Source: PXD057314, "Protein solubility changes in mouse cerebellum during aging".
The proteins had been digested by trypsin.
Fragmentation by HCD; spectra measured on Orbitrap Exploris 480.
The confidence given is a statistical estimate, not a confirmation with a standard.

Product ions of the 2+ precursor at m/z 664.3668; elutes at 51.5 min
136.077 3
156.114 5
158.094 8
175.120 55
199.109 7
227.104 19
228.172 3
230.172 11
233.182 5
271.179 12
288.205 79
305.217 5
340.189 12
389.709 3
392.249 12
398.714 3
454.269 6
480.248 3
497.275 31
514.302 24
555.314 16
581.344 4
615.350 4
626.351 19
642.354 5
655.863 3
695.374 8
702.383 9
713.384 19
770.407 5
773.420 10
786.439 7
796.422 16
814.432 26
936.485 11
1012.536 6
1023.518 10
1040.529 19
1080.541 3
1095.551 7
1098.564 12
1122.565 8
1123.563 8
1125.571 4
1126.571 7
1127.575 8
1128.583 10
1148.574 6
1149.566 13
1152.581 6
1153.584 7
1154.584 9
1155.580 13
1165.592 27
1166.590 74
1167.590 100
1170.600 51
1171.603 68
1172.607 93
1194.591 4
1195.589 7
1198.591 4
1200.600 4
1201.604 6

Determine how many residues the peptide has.
The peptide is 9 residues long.

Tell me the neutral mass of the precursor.
From (m/z − 1.00728) × 2 we get 1326.719 Da.

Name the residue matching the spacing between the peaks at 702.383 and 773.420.
Spacing 71.037 -> alanine (A), residue mass 71.037.

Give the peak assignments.
136.077: imm(Y); 158.094: y1-NH3+; 175.120: y1+; 271.179: y2-NH3+; 288.205: y2+; 305.217: tag ion; 340.189: int(PEL); 392.249: b1+; 497.275: y4-NH3+; 514.302: y4+; 555.314: b2+; 615.350: y5+; 626.351: b3+; 695.374: b4-H2O+; 702.383: y6+; 713.384: b4+; 773.420: y7+; 786.439: a5+; 796.422: b5-H2O+; 814.432: b5+; 936.485: y8+; 1012.536: a7+; 1040.529: b7+

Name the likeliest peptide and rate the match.
- (+304.21)-SYASTPELR: 99%

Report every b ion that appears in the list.
b1, b2, b3, b4, b5 and b7.

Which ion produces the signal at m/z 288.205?
m/z: 288.205 | Ion: y2+ | Description: the last 2 residues (LR), charge 1+

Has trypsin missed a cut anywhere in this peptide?
No site was missed.

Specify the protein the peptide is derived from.
Dedicator of cytokinesis protein 9 (Dock9, Q8BIK4), residues 1615 to 1623; the same sequence is also encoded elsewhere (other genes: 2).